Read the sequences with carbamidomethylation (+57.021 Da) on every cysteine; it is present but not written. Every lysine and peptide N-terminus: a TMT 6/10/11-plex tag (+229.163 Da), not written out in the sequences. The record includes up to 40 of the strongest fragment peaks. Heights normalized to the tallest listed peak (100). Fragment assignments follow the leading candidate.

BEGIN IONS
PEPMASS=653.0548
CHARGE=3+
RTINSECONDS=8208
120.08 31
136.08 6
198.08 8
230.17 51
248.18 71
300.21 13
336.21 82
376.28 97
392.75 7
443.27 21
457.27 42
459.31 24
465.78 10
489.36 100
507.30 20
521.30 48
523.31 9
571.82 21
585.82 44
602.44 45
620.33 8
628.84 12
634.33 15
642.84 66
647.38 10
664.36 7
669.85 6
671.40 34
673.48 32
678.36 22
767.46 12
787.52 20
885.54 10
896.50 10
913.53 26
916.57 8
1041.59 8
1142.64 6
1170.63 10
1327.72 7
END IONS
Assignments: 376.28 -> y1, 489.36 -> y2, 602.44 -> y3, 673.48 -> y4, 787.52 -> y5, 916.57 -> y6, 671.40 -> b4, 336.21 -> b4²⁺, 392.75 -> b5²⁺, 913.53 -> b6, 457.27 -> b6²⁺, 1041.59 -> b7, 521.30 -> b7²⁺, 1170.63 -> b8, 585.82 -> b8²⁺, 642.84 -> b9²⁺, 678.36 -> b10²⁺, 767.46 -> b5-NH3, 896.50 -> b6-NH3, 634.33 -> b9-NH3²⁺, 669.85 -> b10-NH3²⁺, 885.54 -> a6, 1142.64 -> a8, 647.38 -> parent-NH3³⁺, 230.17 -> tag ion
Interpretation: RVADLEQENALLK [secure, 99%]
Modifications: only the fixed ones
Chemical formula: C80[13C]8H151N21[15N]2O26
Theoretical neutral mass: 1956.1410 Da
Explained intensity: 75%
Cleavages seen: 9 of 12
Protein: Unconventional myosin-Vb (MYO5B, Q9ULV0)
Location: 1016-1028
Taxon: Homo sapiens
Neutral mass: 1956.143 Da

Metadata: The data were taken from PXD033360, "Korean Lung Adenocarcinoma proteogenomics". The sample is from Homo sapiens. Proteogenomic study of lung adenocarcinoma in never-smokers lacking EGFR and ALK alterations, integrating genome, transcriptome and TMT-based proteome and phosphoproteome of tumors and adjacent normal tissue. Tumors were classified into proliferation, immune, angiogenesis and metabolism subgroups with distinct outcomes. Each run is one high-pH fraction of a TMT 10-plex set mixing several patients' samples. Sample details: material: lung tissue; clinical group: never-smoker lung adenocarcinoma without EGFR or ALK alteration; extract: tryptic peptides, high-pH reversed-phase fraction, global proteome; fraction: 14. Proteolysis was carried out with trypsin. Fragmentation by HCD; spectra measured on Q Exactive.